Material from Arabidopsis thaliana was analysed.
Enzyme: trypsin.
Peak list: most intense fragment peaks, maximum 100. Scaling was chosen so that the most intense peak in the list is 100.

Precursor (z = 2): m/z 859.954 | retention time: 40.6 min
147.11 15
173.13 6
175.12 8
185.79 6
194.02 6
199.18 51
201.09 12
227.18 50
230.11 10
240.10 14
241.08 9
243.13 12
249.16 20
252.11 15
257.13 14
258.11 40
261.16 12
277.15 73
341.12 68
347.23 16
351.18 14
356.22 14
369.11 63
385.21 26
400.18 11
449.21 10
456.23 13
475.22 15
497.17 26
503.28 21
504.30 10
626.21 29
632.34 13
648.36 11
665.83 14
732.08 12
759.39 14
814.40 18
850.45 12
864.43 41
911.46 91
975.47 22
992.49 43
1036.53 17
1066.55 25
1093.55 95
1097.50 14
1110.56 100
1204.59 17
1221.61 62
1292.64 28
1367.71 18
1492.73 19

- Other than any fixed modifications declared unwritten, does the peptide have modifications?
  No, none.

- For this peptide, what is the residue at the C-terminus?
  It is lysine (K).

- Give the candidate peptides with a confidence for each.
    LIEAAQGGSFLEELNK (prob. 99%)

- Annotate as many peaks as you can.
  m/z 147.11: y1
m/z 261.16: y2
m/z 503.28: y4
m/z 1036.53: y9
m/z 1093.55: y10
m/z 1221.61: y11
m/z 1292.64: y12
m/z 1492.73: y14
m/z 227.18: b2
m/z 356.22: b3
m/z 1204.59: y11-NH3
m/z 199.18: a2
m/z 257.13: internal-AQG
m/z 385.21: internal-IEAA
m/z 400.18: internal-EAAQ